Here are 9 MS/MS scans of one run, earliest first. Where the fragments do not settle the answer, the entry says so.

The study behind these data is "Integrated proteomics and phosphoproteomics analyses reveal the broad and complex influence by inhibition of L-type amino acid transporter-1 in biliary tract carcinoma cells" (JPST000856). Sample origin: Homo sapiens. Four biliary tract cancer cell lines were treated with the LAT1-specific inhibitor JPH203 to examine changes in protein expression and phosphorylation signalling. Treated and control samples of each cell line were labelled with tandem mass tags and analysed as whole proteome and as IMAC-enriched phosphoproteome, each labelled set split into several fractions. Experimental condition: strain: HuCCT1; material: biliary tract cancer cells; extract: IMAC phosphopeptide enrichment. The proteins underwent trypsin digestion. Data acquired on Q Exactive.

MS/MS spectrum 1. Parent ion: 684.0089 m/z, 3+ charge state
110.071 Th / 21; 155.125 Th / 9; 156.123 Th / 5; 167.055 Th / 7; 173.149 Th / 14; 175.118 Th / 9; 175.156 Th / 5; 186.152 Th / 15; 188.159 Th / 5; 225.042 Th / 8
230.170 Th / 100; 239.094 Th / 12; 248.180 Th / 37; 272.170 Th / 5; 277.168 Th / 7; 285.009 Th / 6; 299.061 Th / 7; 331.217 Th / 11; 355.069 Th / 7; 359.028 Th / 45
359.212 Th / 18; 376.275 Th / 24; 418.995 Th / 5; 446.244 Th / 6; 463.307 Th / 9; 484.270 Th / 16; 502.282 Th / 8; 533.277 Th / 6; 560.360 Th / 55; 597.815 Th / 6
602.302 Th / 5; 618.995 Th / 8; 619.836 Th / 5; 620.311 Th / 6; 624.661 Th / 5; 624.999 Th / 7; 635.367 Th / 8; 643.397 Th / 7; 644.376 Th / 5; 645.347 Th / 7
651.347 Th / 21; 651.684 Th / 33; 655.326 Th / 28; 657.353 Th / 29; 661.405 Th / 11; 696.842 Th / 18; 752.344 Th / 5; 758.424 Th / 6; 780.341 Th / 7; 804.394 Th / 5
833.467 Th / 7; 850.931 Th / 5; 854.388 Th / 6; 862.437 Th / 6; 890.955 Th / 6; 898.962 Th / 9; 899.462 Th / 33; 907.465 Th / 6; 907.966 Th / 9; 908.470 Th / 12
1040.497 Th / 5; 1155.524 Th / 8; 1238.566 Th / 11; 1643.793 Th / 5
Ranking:
- (+229.16)-ESSSC(+57.02)GK(+229.16)DT(+79.97)PSK(+229.16) [0.99]
Chemical formula: C73[13C]12H144N18[15N]3O32PS | Precursor error: -0.5 ppm | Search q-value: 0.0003 | Protein's organism: Homo sapiens
Peak labels: cleaved tag = 230.170, y3 = 560.360, prec-H3PO4^3 isotope = 651.684, b8^2 = 655.326, y1 = 376.275, prec-H3PO4^3 = 651.347, b1 = 359.212, b9-H3PO4^2 = 696.842, a1 = 331.217, y2 = 463.307, y4-H3PO4 = 643.397, b5 = 780.341, y5-H3PO4 = 758.424, b2 = 446.244, b7^2 = 597.815, b3 = 533.277, b4 = 620.311, a5 = 752.344, y3-NH3^2 = 272.170, b4-H2O = 602.302

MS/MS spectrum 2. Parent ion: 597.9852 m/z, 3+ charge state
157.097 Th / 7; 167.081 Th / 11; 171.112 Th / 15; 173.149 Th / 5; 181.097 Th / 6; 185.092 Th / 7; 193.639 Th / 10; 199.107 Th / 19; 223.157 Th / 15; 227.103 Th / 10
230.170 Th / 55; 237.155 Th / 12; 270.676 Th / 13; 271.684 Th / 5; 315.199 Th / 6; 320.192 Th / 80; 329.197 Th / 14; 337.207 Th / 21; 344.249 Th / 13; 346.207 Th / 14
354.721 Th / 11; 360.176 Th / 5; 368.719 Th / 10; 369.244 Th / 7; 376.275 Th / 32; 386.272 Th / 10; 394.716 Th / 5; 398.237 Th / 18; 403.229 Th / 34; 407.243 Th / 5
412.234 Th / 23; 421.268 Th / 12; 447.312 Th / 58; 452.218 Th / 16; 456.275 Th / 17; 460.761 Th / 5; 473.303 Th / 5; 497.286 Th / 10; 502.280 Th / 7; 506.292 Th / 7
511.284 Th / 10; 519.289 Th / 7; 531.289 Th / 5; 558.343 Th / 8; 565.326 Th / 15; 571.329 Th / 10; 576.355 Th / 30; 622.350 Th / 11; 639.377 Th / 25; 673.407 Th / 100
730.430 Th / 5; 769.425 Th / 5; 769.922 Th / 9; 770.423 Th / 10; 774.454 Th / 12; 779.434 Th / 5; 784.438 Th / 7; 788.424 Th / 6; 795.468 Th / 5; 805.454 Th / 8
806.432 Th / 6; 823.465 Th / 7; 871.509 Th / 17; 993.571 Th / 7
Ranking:
- (+229.16)-RSPS(+79.97)PSPTPEAK(+229.16) [0.95]
Chemical formula: C69[13C]8H129N18[15N]2O26P | Precursor error: +0.2 ppm | Protein's organism: Homo sapiens
Peak labels: y4 = 673.407, b4-H3PO4^2 = 320.192, y2 = 447.312, cleaved tag = 230.170, y1 = 376.275, y3 = 576.355, b4-H3PO4 = 639.377, b6-H3PO4^2 = 412.234, y4^2 = 337.207, internal PT = 199.107, b2-NH3 = 456.275, y6 = 871.509, b6-H2O^2 = 452.218, internal PT-CO = 171.112, prec-H3PO4^3 = 565.326, y5 = 774.454, b2^2 = 237.155, internal SP-H2O = 167.081, b1 = 386.272, b1^2 = 193.639, b5-H3PO4^2 = 368.719, b8-H3PO4^2 = 511.284, internal PE = 227.103, y3-H2O = 558.343, internal SP = 185.092, internal SP-CO = 157.097, y8-H2O^2 = 519.289, b6-H3PO4 = 823.465, internal PT-H2O = 181.097, b7-H3PO4^2 = 460.761, b4-H2O^2 = 360.176, b2 = 473.303

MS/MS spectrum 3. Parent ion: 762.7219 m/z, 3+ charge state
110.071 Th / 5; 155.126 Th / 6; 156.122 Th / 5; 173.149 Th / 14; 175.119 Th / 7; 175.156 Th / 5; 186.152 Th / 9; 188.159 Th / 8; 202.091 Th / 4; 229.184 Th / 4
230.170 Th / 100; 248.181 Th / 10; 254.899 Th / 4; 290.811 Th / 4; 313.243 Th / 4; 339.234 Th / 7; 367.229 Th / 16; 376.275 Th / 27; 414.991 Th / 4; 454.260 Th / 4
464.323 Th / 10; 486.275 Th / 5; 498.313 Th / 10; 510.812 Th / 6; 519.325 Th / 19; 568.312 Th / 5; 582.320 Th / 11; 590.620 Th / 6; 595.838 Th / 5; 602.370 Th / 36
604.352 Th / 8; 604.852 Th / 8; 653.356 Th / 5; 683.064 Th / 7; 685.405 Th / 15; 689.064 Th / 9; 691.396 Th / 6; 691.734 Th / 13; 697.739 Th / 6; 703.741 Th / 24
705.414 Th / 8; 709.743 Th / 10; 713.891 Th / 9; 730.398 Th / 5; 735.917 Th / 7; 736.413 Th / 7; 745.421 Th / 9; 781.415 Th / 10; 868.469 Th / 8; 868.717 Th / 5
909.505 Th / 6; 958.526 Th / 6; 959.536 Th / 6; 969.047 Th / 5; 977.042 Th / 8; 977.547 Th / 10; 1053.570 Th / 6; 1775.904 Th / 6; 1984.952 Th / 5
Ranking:
- (+229.16)-HSQAQS(+79.97)K(+229.16)PTT(+79.97)PEK(+229.16) [0.90]
Chemical formula: C84[13C]12H161N22[15N]3O34P2 | Precursor error: +0.5 ppm | Protein's organism: Homo sapiens
Peak labels: cleaved tag = 230.170, y3 = 602.370, y1 = 376.275, b1 = 367.229, y4-H3PO4 = 685.405, b3 = 582.320, b5 = 781.415, b7-H3PO4^2 isotope = 604.852, b7-H3PO4^2 = 604.352, a1 = 339.234, H immonium = 110.071, b4 = 653.356, b2 = 454.260

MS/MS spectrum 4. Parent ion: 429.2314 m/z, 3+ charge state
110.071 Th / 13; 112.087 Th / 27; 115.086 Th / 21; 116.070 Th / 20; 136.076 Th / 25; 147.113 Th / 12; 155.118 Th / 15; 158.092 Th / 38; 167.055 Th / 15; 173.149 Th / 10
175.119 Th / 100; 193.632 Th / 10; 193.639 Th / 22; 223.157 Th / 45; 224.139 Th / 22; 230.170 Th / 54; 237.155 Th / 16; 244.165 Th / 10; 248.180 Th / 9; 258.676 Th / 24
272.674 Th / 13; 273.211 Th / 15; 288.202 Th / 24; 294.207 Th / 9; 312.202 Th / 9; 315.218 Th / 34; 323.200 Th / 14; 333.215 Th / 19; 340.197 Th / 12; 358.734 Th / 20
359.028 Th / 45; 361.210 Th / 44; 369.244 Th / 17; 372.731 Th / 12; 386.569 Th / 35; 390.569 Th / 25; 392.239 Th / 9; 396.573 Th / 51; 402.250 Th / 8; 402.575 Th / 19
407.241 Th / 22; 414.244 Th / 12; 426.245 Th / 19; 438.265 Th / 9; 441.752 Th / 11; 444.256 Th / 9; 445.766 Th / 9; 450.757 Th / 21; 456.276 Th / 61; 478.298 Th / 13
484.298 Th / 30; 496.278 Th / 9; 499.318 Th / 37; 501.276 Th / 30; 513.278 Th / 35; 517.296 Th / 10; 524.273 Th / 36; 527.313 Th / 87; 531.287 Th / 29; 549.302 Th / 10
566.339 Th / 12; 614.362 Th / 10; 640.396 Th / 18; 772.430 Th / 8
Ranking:
- (+229.16)-RSALSS(+79.97)SLR [0.80]
- (+229.16)-RSALSSS(+79.97)LR [0.15]
Positional isomers that this scan does not fully resolve.
Protein's organism: Homo sapiens
Peak labels (first sequence): y1 = 175.119, b3-NH3 = 527.313, b2-NH3 = 456.276, cleaved tag = 230.170, prec-H3PO4^3 = 396.573, y1-NH3 = 158.092, y5-H3PO4 = 531.287, R-NH3 immonium = 112.087, y2 = 288.202, b6-H3PO4^2 = 407.241, b1^2 = 193.639, b7-H3PO4^2 = 450.757, b4-NH3 = 640.396, b2^2 = 237.155, b3^2 = 272.674, b5^2 = 372.731, y4-H3PO4 = 444.256

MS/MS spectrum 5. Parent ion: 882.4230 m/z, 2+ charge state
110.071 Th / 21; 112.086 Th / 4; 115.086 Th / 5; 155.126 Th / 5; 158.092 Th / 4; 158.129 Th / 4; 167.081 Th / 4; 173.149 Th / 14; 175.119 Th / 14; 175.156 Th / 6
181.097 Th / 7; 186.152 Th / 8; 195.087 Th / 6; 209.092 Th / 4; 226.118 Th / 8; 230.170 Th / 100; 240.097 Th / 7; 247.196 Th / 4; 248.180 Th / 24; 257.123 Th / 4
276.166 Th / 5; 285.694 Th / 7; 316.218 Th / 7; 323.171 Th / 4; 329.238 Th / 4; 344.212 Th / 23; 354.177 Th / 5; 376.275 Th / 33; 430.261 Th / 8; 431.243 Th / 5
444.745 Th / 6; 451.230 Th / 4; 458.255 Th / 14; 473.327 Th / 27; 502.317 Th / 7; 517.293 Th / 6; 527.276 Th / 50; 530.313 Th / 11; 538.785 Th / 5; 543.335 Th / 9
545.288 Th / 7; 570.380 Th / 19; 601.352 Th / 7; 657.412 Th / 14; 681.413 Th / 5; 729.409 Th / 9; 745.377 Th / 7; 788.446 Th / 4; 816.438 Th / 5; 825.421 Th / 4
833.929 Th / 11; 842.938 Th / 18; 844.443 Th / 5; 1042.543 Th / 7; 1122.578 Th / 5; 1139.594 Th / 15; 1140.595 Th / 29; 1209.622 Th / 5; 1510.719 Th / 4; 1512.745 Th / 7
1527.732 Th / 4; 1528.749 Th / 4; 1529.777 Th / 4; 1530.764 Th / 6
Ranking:
- (+229.16)-NNS(+79.97)PPTVGAFGHTR [0.99]
Chemical formula: C70[13C]4H116N22[15N]O25P | Precursor error: -2.3 ppm | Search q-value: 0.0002 | Protein's organism: Homo sapiens
Peak labels: cleaved tag = 230.170, b3-H3PO4 = 527.276, b1 = 344.212, H immonium = 110.071, y11 = 1139.594, b2 = 458.255, y1 = 175.119, a2 = 430.261, a1 = 316.218, y7 = 745.377, y10 = 1042.543, y8 = 844.443, y2 = 276.166, R-NH3 immonium = 112.086, y1-NH3 = 158.092

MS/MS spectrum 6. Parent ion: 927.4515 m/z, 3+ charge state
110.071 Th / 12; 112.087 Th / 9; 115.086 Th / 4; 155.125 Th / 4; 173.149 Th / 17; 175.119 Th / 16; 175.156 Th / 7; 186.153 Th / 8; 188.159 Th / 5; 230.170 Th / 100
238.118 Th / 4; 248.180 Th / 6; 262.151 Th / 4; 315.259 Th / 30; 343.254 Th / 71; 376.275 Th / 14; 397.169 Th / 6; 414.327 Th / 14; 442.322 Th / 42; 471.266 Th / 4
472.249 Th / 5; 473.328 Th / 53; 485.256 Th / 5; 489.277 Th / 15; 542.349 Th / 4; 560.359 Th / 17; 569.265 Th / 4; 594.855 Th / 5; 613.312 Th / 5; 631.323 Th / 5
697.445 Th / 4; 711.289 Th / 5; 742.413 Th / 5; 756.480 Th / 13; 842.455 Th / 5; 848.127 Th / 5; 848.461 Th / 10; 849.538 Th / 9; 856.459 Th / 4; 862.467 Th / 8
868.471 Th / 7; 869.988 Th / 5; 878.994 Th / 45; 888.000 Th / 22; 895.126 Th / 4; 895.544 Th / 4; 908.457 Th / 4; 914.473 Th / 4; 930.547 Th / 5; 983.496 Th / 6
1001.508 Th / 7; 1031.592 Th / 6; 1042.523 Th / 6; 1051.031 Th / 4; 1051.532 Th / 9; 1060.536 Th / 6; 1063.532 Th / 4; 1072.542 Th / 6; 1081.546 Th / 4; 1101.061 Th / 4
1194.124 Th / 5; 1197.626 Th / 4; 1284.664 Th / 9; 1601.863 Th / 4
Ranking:
- (+229.16)-LVPTGPTHREPS(+79.97)PVRY(+79.97)DNLSR [0.90]
Chemical formula: C112[13C]4H189N34[15N]O40P2 | Precursor error: -3.0 ppm | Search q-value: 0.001 | Protein's organism: Homo sapiens
Peak labels: cleaved tag = 230.170, b1 = 343.254, b2 = 442.322, a1 = 315.259, y1 = 175.119, y4 = 489.277, a2 = 414.327, H immonium = 110.071, R-NH3 immonium = 112.087, b12-H3PO4^2 = 742.413, internal PVRY(+79.97)D = 711.289, b9^2 = 594.855, y4-NH3 = 472.249, y4-H2O = 471.266, b5 = 697.445, b7 = 895.544, y2 = 262.151

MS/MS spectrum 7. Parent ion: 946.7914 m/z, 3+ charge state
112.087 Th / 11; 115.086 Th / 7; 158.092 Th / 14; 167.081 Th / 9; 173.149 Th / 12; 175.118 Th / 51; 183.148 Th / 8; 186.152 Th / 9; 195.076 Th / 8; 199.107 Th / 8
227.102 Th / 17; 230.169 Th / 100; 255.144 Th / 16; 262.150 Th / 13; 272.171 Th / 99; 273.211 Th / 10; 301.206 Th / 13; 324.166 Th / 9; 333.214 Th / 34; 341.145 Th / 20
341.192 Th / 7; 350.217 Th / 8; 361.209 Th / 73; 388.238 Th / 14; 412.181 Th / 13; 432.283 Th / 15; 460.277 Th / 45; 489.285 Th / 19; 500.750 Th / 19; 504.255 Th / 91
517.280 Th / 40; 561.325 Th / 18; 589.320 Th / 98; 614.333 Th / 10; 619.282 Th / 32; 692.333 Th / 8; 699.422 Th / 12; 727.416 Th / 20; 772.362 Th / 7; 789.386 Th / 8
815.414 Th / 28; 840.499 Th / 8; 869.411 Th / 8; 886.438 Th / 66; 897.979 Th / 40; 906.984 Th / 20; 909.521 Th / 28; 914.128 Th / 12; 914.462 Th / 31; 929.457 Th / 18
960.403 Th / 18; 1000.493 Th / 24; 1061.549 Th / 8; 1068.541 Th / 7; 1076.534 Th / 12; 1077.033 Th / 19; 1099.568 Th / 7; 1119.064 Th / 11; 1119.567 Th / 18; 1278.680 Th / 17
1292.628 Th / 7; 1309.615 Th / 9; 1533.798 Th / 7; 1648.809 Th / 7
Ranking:
- (+229.16)-MVEPENAVTITPLRPEDDYS(+79.97)PR [0.99]
Chemical formula: C117[13C]4H194N30[15N]O43PS | Precursor error: +0.5 ppm | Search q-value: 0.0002 | Protein's organism: Homo sapiens
Peak labels: cleaved tag = 230.169, y2 = 272.171, b3 = 589.320, y4-H3PO4 = 504.255, b1 = 361.209, y1 = 175.118, b2 = 460.277, a1 = 333.214, y5-H3PO4 = 619.282, prec-H3PO4^3 isotope = 914.462, b5 = 815.414, b7 = 1000.493, internal PEN = 341.145, y19-H3PO4^2 isotope = 1077.033, b6 = 929.457, a3 = 561.325, y8-H3PO4 = 960.403, b18^2 isotope = 1119.567, internal EP = 227.102, y2-NH3 = 255.144, a2 = 432.283, y1-NH3 = 158.092, internal PENA = 412.181, prec-H3PO4^3 = 914.128, y19-H3PO4^2 = 1076.534, R-NH3 immonium = 112.087, b18^2 = 1119.064, b17^2 = 1061.549, internal TP = 199.107, y3-H3PO4 = 341.192, b8 = 1099.568

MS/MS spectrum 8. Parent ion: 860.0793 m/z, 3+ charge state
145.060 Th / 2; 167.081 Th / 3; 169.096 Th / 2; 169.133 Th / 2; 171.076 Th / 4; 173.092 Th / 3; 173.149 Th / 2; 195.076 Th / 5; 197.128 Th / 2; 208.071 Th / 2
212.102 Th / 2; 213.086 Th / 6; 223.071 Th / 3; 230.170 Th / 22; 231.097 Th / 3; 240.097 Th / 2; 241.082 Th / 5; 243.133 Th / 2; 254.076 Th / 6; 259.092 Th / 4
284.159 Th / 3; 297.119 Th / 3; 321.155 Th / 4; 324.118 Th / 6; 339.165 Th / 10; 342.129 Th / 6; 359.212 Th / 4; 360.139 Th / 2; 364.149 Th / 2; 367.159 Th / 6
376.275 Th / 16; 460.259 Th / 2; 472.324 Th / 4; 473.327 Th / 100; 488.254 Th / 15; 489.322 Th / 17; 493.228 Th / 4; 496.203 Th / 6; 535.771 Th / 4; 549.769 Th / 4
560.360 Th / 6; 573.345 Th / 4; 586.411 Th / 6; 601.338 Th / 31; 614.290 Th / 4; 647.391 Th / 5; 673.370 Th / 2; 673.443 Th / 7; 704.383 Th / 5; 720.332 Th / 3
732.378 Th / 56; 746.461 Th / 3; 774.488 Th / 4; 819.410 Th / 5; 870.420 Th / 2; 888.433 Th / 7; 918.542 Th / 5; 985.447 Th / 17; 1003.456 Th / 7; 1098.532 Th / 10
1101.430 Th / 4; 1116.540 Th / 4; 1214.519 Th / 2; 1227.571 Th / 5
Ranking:
- (+229.16)-EELM(+15.99)SS(+79.97)DLEETAGSTSIPK(+229.16) [0.45]
- (+229.16)-EELM(+15.99)S(+79.97)SDLEETAGSTSIPK(+229.16) [0.35]
- (+229.16)-EELM(+15.99)SSDLEET(+79.97)AGSTSIPK(+229.16) [0.15]
Positional isomers that this scan does not fully resolve.
Protein's organism: Homo sapiens
Peak labels (first sequence): y2 = 473.327, b3 = 601.338, cleaved tag = 230.170, y1 = 376.275, b2 = 488.254, y4 = 673.443, y3 = 586.411, internal EET-H2O = 342.129, y7 = 918.542, b1 = 359.212, y5 = 774.488, a3 = 573.345, a2 = 460.259, internal EET = 360.139

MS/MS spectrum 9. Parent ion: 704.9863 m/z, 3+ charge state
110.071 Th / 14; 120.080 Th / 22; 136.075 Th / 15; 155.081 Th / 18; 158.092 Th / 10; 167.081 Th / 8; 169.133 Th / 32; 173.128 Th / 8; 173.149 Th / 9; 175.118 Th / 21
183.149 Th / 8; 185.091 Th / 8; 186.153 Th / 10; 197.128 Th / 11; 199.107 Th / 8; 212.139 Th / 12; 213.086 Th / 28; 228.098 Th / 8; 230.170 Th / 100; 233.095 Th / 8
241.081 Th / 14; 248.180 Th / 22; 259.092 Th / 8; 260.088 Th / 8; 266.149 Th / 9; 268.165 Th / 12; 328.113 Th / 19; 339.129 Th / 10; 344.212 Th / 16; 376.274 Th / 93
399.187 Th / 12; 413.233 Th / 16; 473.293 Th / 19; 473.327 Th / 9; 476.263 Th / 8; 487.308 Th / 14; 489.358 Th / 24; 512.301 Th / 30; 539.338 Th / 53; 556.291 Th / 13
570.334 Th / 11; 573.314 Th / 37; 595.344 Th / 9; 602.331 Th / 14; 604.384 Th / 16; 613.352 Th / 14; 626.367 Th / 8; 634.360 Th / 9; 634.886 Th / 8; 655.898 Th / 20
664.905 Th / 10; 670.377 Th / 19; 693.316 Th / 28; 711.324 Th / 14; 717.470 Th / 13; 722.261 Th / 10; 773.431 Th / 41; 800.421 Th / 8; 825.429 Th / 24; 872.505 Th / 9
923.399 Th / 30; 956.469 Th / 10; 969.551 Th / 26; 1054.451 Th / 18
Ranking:
- (+229.16)-NS(+79.97)VTPDMMEEMYK(+229.16) [0.98]
Chemical formula: C81[13C]8H144N17[15N]2O31PS3 | Precursor error: -0.7 ppm | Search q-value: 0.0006 | Protein's organism: Homo sapiens
Peak labels: cleaved tag = 230.170, y1 = 376.274, y2 = 539.338, b6 = 923.399, b3-H3PO4 = 512.301, b4-H2O = 693.316, b6-H3PO4 = 825.429, y3 = 670.377, b7 = 1054.451, b2-H3PO4 = 413.233, b1 = 344.212, Y immonium = 136.075, b4 = 711.324, b4-H3PO4 = 613.352, b7-H3PO4 = 956.469